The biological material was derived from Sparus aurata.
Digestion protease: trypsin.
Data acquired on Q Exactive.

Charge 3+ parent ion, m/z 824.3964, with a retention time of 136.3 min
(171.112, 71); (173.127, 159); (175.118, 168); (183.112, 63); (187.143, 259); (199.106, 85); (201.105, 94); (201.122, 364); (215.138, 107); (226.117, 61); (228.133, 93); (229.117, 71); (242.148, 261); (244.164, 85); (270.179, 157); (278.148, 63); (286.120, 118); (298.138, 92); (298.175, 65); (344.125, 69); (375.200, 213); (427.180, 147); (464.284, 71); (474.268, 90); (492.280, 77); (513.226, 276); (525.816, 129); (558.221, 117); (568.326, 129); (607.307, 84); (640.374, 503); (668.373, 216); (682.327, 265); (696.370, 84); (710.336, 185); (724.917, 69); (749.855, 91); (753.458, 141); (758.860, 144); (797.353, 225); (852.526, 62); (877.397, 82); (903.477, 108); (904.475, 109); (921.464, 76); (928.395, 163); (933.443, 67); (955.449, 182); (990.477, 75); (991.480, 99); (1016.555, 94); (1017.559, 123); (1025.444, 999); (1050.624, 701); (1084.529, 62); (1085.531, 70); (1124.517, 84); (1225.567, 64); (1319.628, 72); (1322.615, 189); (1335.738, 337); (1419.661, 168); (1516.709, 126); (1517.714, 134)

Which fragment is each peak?
y1 (175.118); y5 (682.327); y6 (797.353); y7 (928.395); y8 (1025.444); y8++ (513.226); y9 (1124.517); y10 (1225.567); y11 (1322.615); y12 (1419.661); y12++ (710.336); y13 (1516.709); y13++ (758.860); b3 (270.179); b9 (955.449); y13-H2O++ (749.855); int PAE (298.138); int PTV (298.175); int PMD (344.125); int PAEE (427.180); int PPPTV (492.280); int PAEEM (558.221); y13 13C (1517.714)

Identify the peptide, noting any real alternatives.
GVIQPAEEMPPPTVPMDYSWAR
P(correct): 99%
Other candidates: none in contention

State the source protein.
ATP-citrate synthase (ACLY, A0A671XM43), residues 810 to 831.

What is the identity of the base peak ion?
The peak at m/z 1025.444 belongs to y8, i.e. the last 8 residues (PMDYSWAR), charge 1+.